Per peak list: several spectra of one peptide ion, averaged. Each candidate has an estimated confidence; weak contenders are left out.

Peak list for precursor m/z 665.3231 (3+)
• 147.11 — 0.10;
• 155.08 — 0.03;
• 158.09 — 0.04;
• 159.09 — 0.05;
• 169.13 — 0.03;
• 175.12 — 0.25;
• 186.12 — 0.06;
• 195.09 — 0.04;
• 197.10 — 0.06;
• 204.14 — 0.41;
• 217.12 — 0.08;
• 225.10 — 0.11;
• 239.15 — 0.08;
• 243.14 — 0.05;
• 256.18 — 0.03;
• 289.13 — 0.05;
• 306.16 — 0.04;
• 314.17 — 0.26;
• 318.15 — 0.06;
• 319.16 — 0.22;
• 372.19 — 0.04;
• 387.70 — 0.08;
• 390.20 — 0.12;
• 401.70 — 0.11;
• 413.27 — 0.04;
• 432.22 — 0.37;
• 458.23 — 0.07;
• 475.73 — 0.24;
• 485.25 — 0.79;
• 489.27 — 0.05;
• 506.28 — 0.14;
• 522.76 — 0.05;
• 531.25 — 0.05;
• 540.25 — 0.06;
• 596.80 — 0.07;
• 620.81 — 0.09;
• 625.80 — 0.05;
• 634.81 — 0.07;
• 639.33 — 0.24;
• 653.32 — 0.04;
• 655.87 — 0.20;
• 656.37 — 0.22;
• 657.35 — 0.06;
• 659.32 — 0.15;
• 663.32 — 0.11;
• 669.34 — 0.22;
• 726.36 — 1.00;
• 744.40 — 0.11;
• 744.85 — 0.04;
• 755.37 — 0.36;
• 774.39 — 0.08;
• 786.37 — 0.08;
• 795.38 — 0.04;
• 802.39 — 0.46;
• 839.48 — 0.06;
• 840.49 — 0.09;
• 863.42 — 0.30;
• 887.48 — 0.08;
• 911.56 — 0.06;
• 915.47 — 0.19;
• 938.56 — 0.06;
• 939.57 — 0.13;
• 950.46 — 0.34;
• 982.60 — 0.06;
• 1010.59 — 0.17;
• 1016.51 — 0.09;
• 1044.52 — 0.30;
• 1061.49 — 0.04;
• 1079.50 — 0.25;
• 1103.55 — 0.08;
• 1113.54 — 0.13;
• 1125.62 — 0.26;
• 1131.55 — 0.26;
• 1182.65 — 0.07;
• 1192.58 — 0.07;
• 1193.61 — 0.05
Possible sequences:
  VRNDPGYLESHGYTVMR | very strong
Chemical formula: C86H132N26O27S | Monoisotopic mass: 1992.9476 Da | Share of listed intensity explained: 70% | Bond coverage: 13 of 16 | From protein: Probable L,D-transpeptidase YcbB (ycbB, P22525) | Residues: 440-456 | Organism: Escherichia coli | Stretches of unproven order: V1-R2, N3-D4, P5-G6
Peak labels: 155.08 = internal-PG | 158.09 = y1-NH3 | 175.12 = y1 | 195.09 = internal-HG | 197.10 = internal-SH-CO | 225.10 = internal-SH | 239.15 = b2-NH3 | 243.14 = internal-LE | 256.18 = b2 | 289.13 = y2-NH3 | 306.16 = y2 | 318.15 = internal-PGY | 401.70 = b7²⁺ | 432.22 = y7²⁺ | 475.73 = y8²⁺ | 485.25 = b4 | 506.28 = y4 | 522.76 = b9²⁺ | 531.25 = y9-H2O²⁺ | 540.25 = y9²⁺ | 596.80 = y10²⁺ | 625.80 = b11-H2O²⁺ | 634.81 = b11²⁺ | 639.33 = b6 | 659.32 = prec-H2O³⁺ | 663.32 = b12²⁺ | 669.34 = y5 | 726.36 = y6 | 744.85 = b13²⁺ | 755.37 = y13²⁺ | 774.39 = a7 | 786.37 = b14-H2O²⁺ | 795.38 = b14²⁺ | 802.39 = b7 | 863.42 = y7 | 887.48 = a8 | 915.47 = b8 | 950.46 = y8 | 1016.51 = a9 | 1044.52 = b9 | 1061.49 = y9-H2O | 1079.50 = y9 | 1103.55 = a10 | 1113.54 = b10-H2O | 1131.55 = b10 | 1192.58 = y10 | 1193.61 = y10+i

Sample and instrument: The sample derives from Escherichia coli. Ions fragmented via HCD.